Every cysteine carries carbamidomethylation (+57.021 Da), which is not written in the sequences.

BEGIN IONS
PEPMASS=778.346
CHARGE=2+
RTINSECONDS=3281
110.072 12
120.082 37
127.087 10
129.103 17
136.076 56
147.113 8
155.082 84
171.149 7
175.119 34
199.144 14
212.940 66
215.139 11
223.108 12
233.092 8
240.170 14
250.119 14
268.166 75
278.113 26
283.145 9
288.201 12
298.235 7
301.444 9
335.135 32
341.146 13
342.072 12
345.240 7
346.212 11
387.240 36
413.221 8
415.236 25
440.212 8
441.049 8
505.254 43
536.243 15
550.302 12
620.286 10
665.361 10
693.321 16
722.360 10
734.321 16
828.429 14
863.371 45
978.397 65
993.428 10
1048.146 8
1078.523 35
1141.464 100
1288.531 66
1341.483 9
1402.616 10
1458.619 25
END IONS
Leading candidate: PGLFYDENDGCIR, high, 99%
Formula: C67H98N18O23S | Theoretical neutral mass: 1554.6773 Da | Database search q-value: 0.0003 | Protein: Mucin 13b, cell surface-associated (muc13b, E7F116) | Position in protein: 187-199 | Protein's organism: Danio rerio | Observed mass: 1554.677 Da
Fragment ions:
| m/z | ion |
|---|---|
| 175.119 | y_1 |
| 288.201 | y_2 |
| 505.254 | y_4 |
| 620.286 | y_5 |
| 734.321 | y_6 |
| 863.371 | y_7 |
| 978.397 | y_8 |
| 1141.464 | y_9 |
| 1288.531 | y_10 |
| 1458.619 | y_12 |
| 155.082 | b_2 |
| 268.166 | b_3 |
| 415.236 | b_4 |
| 693.321 | b_6 |
| 127.087 | a_2 |
| 240.170 | a_3 |
| 387.240 | a_4 |
| 120.082 | Imm-F |
| 136.076 | Imm-Y |

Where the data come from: Sample source (organism): Danio rerio. The sample: material: gastrointestinal tract. Digestion was done with trypsin. Note that the data were acquired on Q Exactive HF with HCD fragmentation.